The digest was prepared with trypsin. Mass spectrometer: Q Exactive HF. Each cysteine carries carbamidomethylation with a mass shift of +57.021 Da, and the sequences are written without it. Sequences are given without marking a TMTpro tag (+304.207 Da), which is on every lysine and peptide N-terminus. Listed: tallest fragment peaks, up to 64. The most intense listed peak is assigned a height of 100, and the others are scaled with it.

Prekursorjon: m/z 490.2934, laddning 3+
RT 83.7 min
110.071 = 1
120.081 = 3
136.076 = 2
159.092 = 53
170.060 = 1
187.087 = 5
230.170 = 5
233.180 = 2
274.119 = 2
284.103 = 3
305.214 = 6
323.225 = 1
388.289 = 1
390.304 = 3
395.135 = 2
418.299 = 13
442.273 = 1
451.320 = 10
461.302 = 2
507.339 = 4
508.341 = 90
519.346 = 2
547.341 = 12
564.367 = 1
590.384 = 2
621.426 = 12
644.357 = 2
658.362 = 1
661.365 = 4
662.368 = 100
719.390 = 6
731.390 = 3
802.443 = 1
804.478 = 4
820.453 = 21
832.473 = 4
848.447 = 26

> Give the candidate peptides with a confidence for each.
1) LEDWLGK, probability 99%

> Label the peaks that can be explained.
159.092,immonium W
305.214,cleaved tag
390.304,a1
418.299,b1
451.320,y1
508.341,y2
519.346,a2
547.341,b2
621.426,y3
644.357,b3-H2O
662.368,b3
820.453,a4
848.447,b4

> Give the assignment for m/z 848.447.
m/z 848.447 is labelled b4, which refers to the first 4 residues (LEDW), charge 1+.